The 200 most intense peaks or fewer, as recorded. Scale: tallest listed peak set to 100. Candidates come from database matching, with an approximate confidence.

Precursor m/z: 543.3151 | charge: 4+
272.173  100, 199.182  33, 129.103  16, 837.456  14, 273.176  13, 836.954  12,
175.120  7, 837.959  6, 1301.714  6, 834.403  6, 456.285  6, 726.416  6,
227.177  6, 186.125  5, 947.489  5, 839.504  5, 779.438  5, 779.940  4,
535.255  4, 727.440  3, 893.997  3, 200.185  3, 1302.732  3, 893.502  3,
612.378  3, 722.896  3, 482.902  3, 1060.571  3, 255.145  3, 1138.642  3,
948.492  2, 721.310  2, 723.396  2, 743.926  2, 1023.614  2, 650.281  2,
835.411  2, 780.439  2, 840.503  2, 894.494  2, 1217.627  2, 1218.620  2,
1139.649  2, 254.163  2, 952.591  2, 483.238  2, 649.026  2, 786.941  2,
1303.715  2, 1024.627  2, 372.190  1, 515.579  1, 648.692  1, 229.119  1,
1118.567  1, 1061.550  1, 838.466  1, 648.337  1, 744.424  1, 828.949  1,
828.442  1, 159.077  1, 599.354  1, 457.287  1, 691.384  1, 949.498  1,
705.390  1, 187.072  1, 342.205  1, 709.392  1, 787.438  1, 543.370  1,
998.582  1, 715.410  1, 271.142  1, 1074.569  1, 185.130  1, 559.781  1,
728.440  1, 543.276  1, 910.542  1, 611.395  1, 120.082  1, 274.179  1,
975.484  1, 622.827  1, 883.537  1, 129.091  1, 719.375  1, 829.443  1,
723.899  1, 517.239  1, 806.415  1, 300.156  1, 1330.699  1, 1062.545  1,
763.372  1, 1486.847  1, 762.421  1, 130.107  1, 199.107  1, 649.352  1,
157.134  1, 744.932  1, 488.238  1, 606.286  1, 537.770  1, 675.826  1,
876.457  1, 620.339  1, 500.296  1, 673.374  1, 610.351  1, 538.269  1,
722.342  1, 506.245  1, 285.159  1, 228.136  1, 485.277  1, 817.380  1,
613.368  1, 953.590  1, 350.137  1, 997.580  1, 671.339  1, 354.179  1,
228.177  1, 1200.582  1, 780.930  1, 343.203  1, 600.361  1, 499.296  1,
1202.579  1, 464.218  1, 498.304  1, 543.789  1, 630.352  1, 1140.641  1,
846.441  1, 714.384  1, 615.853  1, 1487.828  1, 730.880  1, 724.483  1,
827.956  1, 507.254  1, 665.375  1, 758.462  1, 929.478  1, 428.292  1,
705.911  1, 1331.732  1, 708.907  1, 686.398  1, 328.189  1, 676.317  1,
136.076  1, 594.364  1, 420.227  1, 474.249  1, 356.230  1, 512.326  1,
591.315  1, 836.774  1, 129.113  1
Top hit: LIDAGKYDAIINGVKVIDPR
Certainty: fairly high
Elemental formula: C98H164N26O29 | Precursor error: +7.2 ppm | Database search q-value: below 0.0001 | From protein: Cytochrome-c oxidase (DEACI_0711, A0A8S0WEF1)
Identified fragments: 175.12 -> y1; 272.17 -> y2; 599.35 -> y5; 883.54 -> y8; 997.58 -> y9; 499.30 -> y9 2+; 612.38 -> y11 2+; 786.94 -> y14 2+; 610.35 -> y17 3+; 648.69 -> y18 3+; 227.18 -> b2; 342.21 -> b3; 876.46 -> b8; 947.49 -> b9; 474.25 -> b9 2+; 1060.57 -> b10; 254.16 -> y2-H2O; 255.15 -> y2-NH3; 929.48 -> b9-H2O; 199.18 -> a2; 157.13 -> AI-CO internal; 159.08 -> DA-CO internal; 185.13 -> AI internal; 186.13 -> GK internal; 187.07 -> DA internal; 228.14 -> IN internal; 229.12 -> ID internal; 271.14 -> NGV internal; 285.16 -> ING internal; 300.16 -> IDA internal; 328.19 -> VID internal; 350.14 -> YDA internal; 372.19 -> DAGK internal; 420.23 -> AGKY internal; 456.29 -> KVID internal; 464.22 -> GKYD internal; 129.11 -> R immonium; 136.08 -> Y immonium; 200.19 -> a2 isotope; 273.18 -> y2 isotope; 274.18 -> y2 2nd isotope; 457.29 -> KVID internal isotope; 600.36 -> y5 isotope; 649.03 -> y18 3+ isotope; 787.44 -> y14 2+ isotope; 948.49 -> b9 isotope; 949.50 -> b9 2nd isotope

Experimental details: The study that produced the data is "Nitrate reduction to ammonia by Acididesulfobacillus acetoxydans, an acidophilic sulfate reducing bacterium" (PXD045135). The origin of the sample is Acididesulfobacillus acetoxydans. Experimental condition: strain: DSM 29876; material: cells; medium: anoxic basal medium with glycerol and yeast extract; time: mid-exponential phase; treatment: nitrate as electron acceptor (20 mM nitrate). Proteins were digested with trypsin. Measured on Orbitrap Exploris 480 (HCD).